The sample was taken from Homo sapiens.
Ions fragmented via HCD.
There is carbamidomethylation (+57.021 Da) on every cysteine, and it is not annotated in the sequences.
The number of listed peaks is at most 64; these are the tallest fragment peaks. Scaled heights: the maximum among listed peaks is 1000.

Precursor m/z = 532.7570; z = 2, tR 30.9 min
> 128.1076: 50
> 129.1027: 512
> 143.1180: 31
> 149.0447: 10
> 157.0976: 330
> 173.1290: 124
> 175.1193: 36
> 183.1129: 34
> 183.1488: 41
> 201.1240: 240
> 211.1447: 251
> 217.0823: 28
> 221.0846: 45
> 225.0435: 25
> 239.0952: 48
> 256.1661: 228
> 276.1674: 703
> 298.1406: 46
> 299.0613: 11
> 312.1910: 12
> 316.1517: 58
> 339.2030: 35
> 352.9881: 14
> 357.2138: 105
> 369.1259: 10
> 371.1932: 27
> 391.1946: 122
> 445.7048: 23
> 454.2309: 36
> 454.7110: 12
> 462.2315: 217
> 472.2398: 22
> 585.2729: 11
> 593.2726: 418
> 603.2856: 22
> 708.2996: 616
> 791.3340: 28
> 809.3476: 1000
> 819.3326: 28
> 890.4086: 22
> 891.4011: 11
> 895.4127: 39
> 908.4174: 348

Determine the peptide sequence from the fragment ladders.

Precursor m/z = 532.7570, charge = 2+, neutral mass = 1063.499 Da.

y ions in order from the C-terminus, measured from water plus a proton (19.018):
y1 175.1193: +156.1015 = R
y2 276.1674: +101.0481 = T
y3 391.1946: +115.0272 = D
y4 462.2315: +71.0369 = A
y5 593.2726: +131.0411 = M
y6 708.2996: +115.0270 = D
y7 809.3476: +101.0480 = T
y8 908.4174: +99.0698 = V
Delta mass, final y ion to intact peptide (MH+): 156.09 = possibly R, or G + V

b series, read from the N-terminus, starting from a proton (1.007):
b? 157.0976: +156.0903 = possibly R, or G + V
b? 256.1661: +99.0685 = V
b? 357.2138: +101.0477 = T
b? 472.2398: +115.0260 = D
b? 603.2856: +131.0458 = M

Sequence with mass gaps: [156.0903 Da]VTDMADTR.

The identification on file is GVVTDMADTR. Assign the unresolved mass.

Gap 156.0903 -> GV (156.090)
Whole peptide: calculated 1063.497 Da, measured 1063.499.

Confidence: 99%
Annotated peaks:
y7	809.3476
y2	276.1674
y6	708.2996
a2	129.1027
y5	593.2726
y8	908.4174
b2	157.0976
int VT	201.1240
b3	256.1661
y4	462.2315
int VT-CO	173.1290
y3	391.1946
b4	357.2138
int VTD	316.1517
int VTD-H2O	298.1406
y1	175.1193
b5-H2O	454.2309
b4-H2O	339.2030
int VT-H2O	183.1129
int TD	217.0823
y7-H2O	791.3340
y8-H2O²⁺	445.7048
b5	472.2398
b6	603.2856
y8²⁺	454.7110
b6-H2O	585.2729